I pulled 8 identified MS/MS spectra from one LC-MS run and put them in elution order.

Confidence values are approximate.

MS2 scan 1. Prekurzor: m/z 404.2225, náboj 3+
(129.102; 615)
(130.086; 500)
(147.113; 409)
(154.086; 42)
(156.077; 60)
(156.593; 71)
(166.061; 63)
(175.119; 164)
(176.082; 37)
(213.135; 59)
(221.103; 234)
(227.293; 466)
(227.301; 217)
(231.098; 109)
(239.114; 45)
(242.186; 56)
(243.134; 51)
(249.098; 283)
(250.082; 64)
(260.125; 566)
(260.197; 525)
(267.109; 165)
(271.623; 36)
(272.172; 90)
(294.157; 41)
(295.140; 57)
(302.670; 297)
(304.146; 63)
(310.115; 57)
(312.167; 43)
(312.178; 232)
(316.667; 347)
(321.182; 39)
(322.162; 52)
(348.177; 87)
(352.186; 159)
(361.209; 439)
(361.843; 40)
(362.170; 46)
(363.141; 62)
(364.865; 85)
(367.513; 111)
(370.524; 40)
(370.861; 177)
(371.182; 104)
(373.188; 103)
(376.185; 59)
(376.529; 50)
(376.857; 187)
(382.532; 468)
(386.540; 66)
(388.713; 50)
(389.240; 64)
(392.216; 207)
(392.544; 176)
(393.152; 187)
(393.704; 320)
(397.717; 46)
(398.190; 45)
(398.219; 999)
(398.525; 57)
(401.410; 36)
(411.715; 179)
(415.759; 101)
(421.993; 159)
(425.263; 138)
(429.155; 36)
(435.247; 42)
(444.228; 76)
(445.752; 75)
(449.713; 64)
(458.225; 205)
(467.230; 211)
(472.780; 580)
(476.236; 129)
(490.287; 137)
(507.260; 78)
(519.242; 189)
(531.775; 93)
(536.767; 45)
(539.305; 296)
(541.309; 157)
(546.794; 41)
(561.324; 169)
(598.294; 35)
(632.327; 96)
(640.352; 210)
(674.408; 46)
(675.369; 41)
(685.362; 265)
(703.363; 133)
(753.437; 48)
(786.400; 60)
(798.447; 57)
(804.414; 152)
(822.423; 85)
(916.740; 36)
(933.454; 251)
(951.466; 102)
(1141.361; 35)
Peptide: EHNRLATELK
P(correct): 0.99
Other contenders: -
Modified residues: none
Precursor mass error: -0.8 ppm
Backbone bonds with an ion: 9 of 9
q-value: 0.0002
What each peak is: 129.102 [y1-18] | 130.086 [y1-17] | 147.113 [y1] | 231.098 [int. TE] | 239.114 [a2] | 242.186 [y2-18] | 243.134 [int. EL] | 249.098 [b2-18] | 260.125 [b4-18(2+)] | 260.197 [y2] | 267.109 [b2] | 316.667 [b5-18(2+)] | 352.186 [b6-18(2+)] | 361.209 [y9(3+)] | 363.141 [b3-18] | 389.240 [y3] | 398.219 [parent-18(3+)] | 411.715 [b7(2+)] | 415.759 [y7(2+)] | 467.230 [b8-18(2+)] | 472.780 [y8(2+)] | 476.236 [b8(2+)] | 490.287 [y4] | 519.242 [b4-18] | 541.309 [y9(2+)] | 561.324 [y5] | 632.327 [b5-18] | 674.408 [y6] | 703.363 [b6-18] | 804.414 [b7-18] | 822.423 [b7] | 933.454 [b8-18] | 951.466 [b8]
Further peaks fit a co-eluting peptide: M(ox)GDHLTNLHR, charge 3, m/z 403.86; its peaks: 175.119 [y1] | 312.178 [y2] | 425.263 [y3] | 539.305 [y4] | 640.352 [y5] | 753.437 [y6]

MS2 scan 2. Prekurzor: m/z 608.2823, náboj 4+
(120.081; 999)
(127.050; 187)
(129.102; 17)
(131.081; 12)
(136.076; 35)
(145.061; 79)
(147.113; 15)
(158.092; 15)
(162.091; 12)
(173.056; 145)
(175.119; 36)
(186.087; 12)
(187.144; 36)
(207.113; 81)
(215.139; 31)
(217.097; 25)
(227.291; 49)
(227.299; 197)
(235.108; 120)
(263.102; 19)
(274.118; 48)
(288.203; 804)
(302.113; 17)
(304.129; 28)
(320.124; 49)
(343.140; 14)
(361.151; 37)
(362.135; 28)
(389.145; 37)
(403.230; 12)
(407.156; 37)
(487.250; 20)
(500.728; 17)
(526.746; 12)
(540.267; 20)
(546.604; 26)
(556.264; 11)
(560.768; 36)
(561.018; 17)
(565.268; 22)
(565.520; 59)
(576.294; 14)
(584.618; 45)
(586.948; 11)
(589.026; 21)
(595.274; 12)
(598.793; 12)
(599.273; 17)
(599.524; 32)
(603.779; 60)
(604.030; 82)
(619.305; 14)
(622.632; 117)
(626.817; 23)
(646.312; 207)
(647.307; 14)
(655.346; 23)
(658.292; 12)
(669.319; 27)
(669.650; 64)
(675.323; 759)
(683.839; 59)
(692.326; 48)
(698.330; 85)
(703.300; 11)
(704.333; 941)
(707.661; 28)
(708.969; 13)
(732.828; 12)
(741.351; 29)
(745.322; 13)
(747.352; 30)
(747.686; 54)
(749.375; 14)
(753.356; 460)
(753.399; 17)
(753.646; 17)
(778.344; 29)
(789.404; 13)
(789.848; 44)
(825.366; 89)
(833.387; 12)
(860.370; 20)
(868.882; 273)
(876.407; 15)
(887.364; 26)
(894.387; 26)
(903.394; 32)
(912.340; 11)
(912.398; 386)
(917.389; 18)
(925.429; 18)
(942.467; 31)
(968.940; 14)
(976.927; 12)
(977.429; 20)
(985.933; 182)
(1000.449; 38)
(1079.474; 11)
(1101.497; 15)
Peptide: GDFSSANNRDNTYNRVSEDLR
P(correct): 0.99
Other contenders: -
Modified residues: none
Precursor mass error: +1.9 ppm
Backbone bonds with an ion: 15 of 20
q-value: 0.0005
What each peak is: 120.081 [immonium F] | 136.076 [immonium Y] | 145.061 [a2] | 158.092 [y1-17] | 173.056 [b2] | 175.119 [y1] | 186.087 [int. AN] | 207.113 [int. FS-28] | 217.097 [int. FS-18] | 235.108 [int. FS] | 263.102 [int. DF] | 288.203 [y2] | 302.113 [b3-18] | 320.124 [b3] | 389.145 [b4-18] | 403.230 [y3] | 407.156 [b4] | 546.604 [y13(3+)] | 565.268 [y19(4+)] | 576.294 [y9(2+)] | 584.618 [y14(3+)] | 603.779 [parent-18(4+)] | 604.030 [parent-17(4+)] | 619.305 [y5] | 622.632 [y15(3+)] | 626.817 [y10(2+)] | 646.312 [y16(3+)] | 675.323 [y17(3+)] | 683.839 [y11(2+)] | 704.333 [y18(3+)] | 741.351 [y12(2+)] | 753.356 [y19(3+)]

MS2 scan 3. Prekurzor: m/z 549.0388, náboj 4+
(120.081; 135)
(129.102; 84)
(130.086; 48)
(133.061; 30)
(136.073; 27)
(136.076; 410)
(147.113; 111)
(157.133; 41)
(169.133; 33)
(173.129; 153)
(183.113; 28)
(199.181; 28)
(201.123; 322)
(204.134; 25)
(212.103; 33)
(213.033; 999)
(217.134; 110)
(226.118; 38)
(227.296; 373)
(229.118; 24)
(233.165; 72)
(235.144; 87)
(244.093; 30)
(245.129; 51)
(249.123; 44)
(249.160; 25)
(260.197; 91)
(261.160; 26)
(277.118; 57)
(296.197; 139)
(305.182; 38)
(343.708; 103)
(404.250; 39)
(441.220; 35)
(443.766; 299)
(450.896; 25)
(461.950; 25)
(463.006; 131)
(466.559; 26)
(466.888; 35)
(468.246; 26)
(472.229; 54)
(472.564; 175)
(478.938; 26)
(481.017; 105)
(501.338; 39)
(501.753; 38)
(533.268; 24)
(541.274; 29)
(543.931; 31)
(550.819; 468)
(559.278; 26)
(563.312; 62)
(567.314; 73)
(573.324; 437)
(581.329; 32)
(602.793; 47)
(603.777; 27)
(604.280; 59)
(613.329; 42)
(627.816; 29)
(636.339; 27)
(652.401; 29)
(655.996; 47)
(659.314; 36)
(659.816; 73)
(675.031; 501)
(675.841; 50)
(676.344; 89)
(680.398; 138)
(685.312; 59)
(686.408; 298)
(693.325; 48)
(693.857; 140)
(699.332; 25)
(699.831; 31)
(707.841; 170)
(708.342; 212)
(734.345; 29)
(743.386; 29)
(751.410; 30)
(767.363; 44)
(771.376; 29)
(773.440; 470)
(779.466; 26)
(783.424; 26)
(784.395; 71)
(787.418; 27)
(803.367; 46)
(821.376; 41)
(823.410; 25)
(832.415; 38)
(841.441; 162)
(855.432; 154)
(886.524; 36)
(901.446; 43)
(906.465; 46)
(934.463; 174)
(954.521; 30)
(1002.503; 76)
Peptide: VPQLEIVPNSAEERLHSM(ox)K
P(correct): 0.90
Other contenders: -
Modified residues: oxidation on M18
Precursor mass error: +0.1 ppm
Backbone bonds with an ion: 6 of 18
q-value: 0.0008
What each peak is: 129.102 [y1-18] | 130.086 [y1-17] | 147.113 [y1] | 169.133 [a2] | 277.118 [y2-17] | 472.229 [y12(3+)] | 567.314 [b5] | 652.401 [a6] | 659.314 [y11(2+)] | 675.841 [y12-64(2+)] | 680.398 [b6] | 699.332 [y12-17(2+)] | 699.831 [y12-17(2+) M+1] | 707.841 [y12(2+)] | 708.342 [y12(2+) M+1] | 779.466 [b7] | 787.418 [y6]

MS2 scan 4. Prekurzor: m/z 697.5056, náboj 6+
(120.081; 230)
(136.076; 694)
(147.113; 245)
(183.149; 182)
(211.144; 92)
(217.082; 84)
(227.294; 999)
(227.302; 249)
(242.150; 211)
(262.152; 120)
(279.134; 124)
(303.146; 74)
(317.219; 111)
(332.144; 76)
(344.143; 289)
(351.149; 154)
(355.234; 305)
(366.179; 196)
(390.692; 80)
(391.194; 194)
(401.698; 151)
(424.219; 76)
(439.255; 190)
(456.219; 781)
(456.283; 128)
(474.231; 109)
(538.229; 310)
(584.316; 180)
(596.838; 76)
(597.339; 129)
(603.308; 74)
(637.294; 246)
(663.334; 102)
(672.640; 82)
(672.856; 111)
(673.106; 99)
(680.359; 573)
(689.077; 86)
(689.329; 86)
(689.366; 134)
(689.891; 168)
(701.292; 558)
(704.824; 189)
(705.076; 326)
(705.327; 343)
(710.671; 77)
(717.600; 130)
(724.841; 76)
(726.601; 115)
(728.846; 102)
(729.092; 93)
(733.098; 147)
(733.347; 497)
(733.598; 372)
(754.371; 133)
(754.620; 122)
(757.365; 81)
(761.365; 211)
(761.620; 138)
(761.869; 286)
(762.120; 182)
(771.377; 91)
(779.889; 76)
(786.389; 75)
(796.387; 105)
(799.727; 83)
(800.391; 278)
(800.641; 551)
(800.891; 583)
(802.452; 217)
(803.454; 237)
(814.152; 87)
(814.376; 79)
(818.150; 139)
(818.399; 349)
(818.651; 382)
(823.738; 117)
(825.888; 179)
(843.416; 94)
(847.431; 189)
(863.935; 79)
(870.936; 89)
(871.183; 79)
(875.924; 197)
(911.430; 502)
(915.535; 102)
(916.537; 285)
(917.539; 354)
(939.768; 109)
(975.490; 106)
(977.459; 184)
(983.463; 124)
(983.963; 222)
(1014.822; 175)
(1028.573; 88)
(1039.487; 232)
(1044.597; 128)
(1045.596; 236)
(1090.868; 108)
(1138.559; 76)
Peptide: LRGEQM(ox)ASYFGHSVAVTDVNGDGRHDLLVGAPLYM(ox)ESR
P(correct): 0.90
Other contenders: -
Modified residues: oxidation on M6 and oxidation on M35
Precursor mass error: -0.1 ppm
Backbone bonds with an ion: 14 of 37
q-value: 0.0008
What each peak is: 120.081 [immonium F] | 136.076 [immonium Y] | 262.152 [y2] | 351.149 [y5(2+)] | 366.179 [b6(2+)] | 391.194 [y3] | 401.698 [b7(2+)] | 424.219 [y7-64(2+)] | 456.219 [y7(2+)] | 474.231 [y4-64] | 538.229 [y4] | 584.316 [b5] | 637.294 [y5-64] | 701.292 [y5] | 800.391 [y14-17(2+)] | 814.376 [y6] | 825.888 [b15(2+)] | 847.431 [y7-64] | 911.430 [y7] | 975.490 [y27(3+)] | 983.463 [b18(2+)] | 983.963 [b18(2+) M+1] | 1014.822 [b28(3+)] | 1039.487 [y9] | 1138.559 [y10]

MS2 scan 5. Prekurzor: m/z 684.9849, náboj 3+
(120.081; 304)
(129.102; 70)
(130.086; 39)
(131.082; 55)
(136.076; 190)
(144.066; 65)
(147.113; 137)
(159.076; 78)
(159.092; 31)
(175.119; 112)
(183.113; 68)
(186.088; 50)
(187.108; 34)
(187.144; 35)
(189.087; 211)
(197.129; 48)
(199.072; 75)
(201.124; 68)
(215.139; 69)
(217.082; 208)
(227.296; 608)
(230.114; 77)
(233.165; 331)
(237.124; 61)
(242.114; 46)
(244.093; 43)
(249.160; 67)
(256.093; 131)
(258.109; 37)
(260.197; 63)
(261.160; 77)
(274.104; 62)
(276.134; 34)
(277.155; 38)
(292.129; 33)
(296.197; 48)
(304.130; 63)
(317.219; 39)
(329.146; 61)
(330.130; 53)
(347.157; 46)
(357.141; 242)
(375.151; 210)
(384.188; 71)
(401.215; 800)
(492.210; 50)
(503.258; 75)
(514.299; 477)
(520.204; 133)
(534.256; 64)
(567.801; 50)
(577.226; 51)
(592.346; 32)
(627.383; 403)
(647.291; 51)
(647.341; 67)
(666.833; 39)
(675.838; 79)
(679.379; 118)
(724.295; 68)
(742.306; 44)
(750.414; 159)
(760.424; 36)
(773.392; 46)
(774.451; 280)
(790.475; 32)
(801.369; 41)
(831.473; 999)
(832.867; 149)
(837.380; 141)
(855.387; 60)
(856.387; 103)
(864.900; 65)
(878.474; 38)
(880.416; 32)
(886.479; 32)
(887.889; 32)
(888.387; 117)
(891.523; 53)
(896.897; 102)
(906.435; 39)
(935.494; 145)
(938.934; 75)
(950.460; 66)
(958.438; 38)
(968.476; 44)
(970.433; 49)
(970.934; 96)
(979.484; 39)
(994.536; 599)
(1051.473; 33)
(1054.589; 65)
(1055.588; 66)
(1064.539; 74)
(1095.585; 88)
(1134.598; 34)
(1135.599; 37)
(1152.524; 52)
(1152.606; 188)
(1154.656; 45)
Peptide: LFQDM(ox)LHSIDWM(ox)DEIK
P(correct): 0.90
Other contenders: -
Modified residues: oxidation on M5 and oxidation on M12
Precursor mass error: -0.2 ppm
Backbone bonds with an ion: 6 of 15
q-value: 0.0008
What each peak is: 120.081 [immonium F] | 129.102 [y1-18] | 130.086 [y1-17] | 147.113 [y1] | 159.092 [immonium W] | 233.165 [a2] | 260.197 [y2] | 261.160 [b2] | 647.291 [y15(3+)] | 837.380 [y6] | 864.900 [y14-64(2+)] | 887.889 [y14-18(2+)] | 896.897 [y14(2+)] | 970.433 [y15(2+)] | 970.934 [y15(2+) M+1] | 1152.524 [y9]
Further peaks fit a co-eluting peptide: DTGTYGFLLPER, charge 2, m/z 684.84; its peaks: 175.119 [y1] | 217.082 [b2] | 274.104 [b3] | 375.151 [b4] | 401.215 [y3] | 514.299 [y4] | 627.383 [y5] | 742.306 [b7] | 774.451 [y6] | 831.473 [y7] | 855.387 [b8] | 968.476 [b9] | 994.536 [y8] | 1095.585 [y9] | 1152.606 [y10]

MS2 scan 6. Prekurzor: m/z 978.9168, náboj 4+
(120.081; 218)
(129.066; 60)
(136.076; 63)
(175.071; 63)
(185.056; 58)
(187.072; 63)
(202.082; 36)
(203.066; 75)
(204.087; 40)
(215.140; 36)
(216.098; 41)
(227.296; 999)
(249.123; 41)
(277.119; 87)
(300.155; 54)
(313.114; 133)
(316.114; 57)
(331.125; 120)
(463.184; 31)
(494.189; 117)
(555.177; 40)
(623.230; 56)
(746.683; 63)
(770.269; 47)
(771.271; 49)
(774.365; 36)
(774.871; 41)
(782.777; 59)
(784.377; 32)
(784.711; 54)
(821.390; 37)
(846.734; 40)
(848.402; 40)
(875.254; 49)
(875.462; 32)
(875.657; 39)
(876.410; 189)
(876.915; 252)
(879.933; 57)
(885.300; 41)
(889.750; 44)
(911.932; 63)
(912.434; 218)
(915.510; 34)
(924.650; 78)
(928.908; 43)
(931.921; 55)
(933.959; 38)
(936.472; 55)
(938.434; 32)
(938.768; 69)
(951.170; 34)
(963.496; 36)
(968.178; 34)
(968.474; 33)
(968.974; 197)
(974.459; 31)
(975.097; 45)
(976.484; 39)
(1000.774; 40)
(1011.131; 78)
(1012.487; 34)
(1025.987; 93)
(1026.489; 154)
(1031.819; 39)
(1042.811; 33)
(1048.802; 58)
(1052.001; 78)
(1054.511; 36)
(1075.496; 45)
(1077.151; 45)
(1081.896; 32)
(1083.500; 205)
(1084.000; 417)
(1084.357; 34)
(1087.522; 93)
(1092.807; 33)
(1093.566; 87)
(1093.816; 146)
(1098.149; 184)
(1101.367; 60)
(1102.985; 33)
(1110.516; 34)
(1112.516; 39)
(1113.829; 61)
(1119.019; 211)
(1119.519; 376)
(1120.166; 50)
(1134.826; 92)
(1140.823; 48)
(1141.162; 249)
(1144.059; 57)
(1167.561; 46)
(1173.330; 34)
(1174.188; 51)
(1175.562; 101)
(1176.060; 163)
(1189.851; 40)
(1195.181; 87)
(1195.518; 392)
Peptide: DSQYEM(ox)DSEFEGELADDLAGFYRSEYM(ox)EGNVRK
P(correct): 0.99
Other contenders: -
Modified residues: oxidation on M6 and oxidation on M27
Precursor mass error: -0.9 ppm
Backbone bonds with an ion: 16 of 32
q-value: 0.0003
What each peak is: 120.081 [immonium F] | 136.076 [immonium Y] | 175.071 [a2] | 185.056 [b2-18] | 203.066 [b2] | 300.155 [int. GEL] | 313.114 [b3-18] | 316.114 [int. EGE] | 331.125 [b3] | 463.184 [int. EFEG] | 494.189 [b4] | 555.177 [int. YEM(ox)D] | 623.230 [b5] | 770.269 [b6] | 774.365 [y12(2+)] | 774.871 [y12(2+) M+1] | 876.410 [y14(2+)] | 876.915 [y14(2+) M+1] | 879.933 [y15-64(2+)] | 885.300 [b7] | 911.932 [y15(2+)] | 936.472 [y16-64(2+)] | 968.474 [y16(2+)] | 1012.487 [y8] | 1025.987 [y17(2+)] | 1026.489 [y17(2+) M+1] | 1083.500 [y18(2+)] | 1084.000 [y18(2+) M+1] | 1101.367 [b9] | 1110.516 [y19-17(2+)] | 1119.019 [y19(2+)] | 1119.519 [y19(2+) M+1] | 1175.562 [y20(2+)] | 1176.060 [y20(2+) M+1]

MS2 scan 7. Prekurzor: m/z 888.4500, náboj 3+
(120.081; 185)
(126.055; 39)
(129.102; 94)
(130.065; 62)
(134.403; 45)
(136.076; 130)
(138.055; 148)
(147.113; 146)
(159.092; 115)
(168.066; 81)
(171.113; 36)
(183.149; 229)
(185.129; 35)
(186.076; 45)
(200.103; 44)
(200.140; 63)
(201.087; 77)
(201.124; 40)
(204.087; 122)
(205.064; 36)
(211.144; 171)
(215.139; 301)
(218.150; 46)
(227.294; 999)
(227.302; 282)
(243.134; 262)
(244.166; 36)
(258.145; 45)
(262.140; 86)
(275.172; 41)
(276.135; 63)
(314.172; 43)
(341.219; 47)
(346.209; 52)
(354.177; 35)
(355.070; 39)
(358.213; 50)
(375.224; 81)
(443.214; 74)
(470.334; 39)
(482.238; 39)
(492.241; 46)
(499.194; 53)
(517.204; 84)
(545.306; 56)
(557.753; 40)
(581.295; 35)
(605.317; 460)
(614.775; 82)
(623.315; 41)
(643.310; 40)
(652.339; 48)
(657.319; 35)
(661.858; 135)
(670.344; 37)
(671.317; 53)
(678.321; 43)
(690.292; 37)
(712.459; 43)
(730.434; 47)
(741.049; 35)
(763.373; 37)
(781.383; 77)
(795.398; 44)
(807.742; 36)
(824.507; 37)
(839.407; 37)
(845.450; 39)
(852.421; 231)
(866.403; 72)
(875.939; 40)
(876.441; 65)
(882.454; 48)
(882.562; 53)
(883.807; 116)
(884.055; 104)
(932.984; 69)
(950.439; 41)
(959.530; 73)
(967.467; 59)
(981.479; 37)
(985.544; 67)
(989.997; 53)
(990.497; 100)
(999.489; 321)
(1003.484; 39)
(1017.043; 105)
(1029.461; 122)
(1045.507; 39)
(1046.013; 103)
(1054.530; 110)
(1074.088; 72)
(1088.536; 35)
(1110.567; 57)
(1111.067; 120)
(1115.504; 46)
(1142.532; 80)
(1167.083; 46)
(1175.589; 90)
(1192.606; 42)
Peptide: QAPGQGLEWM(ox)GGIIPIFGTANYAQK
P(correct): 0.98
Other contenders: -
Modified residues: oxidation on M10
Precursor mass error: +2.6 ppm
Backbone bonds with an ion: 15 of 24
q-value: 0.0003
What each peak is: 120.081 [immonium F] | 129.102 [y1-18] | 136.076 [immonium Y] | 147.113 [y1] | 159.092 [immonium W] | 200.103 [b2] | 258.145 [y2-17] | 275.172 [y2] | 341.219 [int. GGII] | 346.209 [y3] | 354.177 [b4] | 358.213 [int. PIF] | 482.238 [b5] | 492.241 [y4-17] | 605.317 [y11(2+)] | 623.315 [y5] | 652.339 [b7] | 661.858 [y12(2+)] | 763.373 [b8-18] | 781.383 [b8] | 795.398 [y7] | 852.421 [y8] | 932.984 [y17-18(2+)] | 950.439 [b9-17] | 967.467 [b9] | 981.479 [y9-18] | 999.489 [y9] | 1054.530 [y19-17(2+)] | 1175.589 [y22-17(2+)] | 1192.606 [y11-17]

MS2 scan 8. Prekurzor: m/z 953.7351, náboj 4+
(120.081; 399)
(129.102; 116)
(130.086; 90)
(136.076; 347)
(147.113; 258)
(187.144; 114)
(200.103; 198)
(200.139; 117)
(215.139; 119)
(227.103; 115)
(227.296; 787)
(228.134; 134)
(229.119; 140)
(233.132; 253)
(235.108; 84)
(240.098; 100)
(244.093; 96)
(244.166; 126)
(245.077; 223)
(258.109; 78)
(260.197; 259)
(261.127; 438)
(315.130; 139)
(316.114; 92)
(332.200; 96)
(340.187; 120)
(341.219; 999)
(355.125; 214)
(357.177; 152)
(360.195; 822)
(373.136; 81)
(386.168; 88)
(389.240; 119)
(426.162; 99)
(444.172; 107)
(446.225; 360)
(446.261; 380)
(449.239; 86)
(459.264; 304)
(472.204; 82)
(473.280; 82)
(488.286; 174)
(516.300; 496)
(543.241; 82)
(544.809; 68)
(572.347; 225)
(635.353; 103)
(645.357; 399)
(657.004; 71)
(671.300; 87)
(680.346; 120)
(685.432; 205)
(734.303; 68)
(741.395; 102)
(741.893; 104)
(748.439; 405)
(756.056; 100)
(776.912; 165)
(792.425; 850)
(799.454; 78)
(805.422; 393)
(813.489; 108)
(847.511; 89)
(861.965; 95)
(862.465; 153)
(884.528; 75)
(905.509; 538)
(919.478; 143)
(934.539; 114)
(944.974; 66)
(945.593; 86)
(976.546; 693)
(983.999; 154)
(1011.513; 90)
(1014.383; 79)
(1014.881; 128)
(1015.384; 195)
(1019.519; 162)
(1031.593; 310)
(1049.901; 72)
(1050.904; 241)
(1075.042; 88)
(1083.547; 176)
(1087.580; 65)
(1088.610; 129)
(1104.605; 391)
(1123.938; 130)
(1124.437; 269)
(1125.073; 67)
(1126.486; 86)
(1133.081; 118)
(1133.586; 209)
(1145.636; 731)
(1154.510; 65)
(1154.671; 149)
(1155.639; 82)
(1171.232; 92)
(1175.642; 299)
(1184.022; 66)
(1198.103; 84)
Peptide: M(ox)LVVLLQANRDPDAGIDEAQVEQDAQALFQAGELK
P(correct): 0.99
Other contenders: -
Modified residues: oxidation on M1
Precursor mass error: +0.4 ppm
Backbone bonds with an ion: 28 of 34
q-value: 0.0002
What each peak is: 120.081 [immonium F] | 129.102 [y1-18] | 130.086 [y1-17] | 147.113 [y1] | 200.103 [int. QA] | 200.139 [int. QV-28] | 228.134 [int. QV] | 229.119 [int. ID] | 233.132 [a2] | 240.098 [int. EQ-18] | 244.093 [int. QD] | 245.077 [int. DE] | 258.109 [int. EQ] | 260.197 [y2] | 261.127 [b2] | 315.130 [int. QDA] | 316.114 [int. DEA] | 332.200 [a3] | 355.125 [int. EQD-18] | 357.177 [int. QVE] | 360.195 [b3] | 373.136 [int. EQD] | 386.168 [int. DAQA] | 389.240 [y3] | 444.172 [int. DEAQ] | 446.261 [y4] | 459.264 [b4] | 472.204 [int. VEQD] | 572.347 [b5] | 635.353 [b11(2+)] | 645.357 [y6] | 685.432 [b6] | 741.395 [b13(2+)] | 741.893 [b13(2+) M+1] | 776.912 [b14(2+)] | 792.425 [y7] | 805.422 [b15(2+)] | 813.489 [b7] | 861.965 [b16(2+)] | 862.465 [b16(2+) M+1] | 884.528 [b8] | 905.509 [y8] | 919.478 [b17(2+)] | 976.546 [y9] | 983.999 [b18(2+)] | 1019.519 [b19(2+)] | 1075.042 [b20-17(2+)] | 1083.547 [b20(2+)] | 1087.580 [y10-17] | 1104.605 [y10] | 1133.081 [b21(2+)] | 1133.586 [b21(2+) M+1] | 1154.671 [b10] | 1175.642 [y11]

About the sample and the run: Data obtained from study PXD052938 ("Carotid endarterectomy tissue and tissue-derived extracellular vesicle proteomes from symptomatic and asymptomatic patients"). Organism: Homo sapiens. Tissue was pulverised and extracted in RIPA buffer. EVs were isolated by collagenase digestion, size exclusion chromatography and density gradient ultracentrifugation. Digestion used the PreOmics iST kit (Lys-C/trypsin). Label-free LC-MS/MS was run on an Orbitrap Exploris 480. The protease here was trypsin. The spectra come from Orbitrap Exploris 480, and fragmentation was by HCD.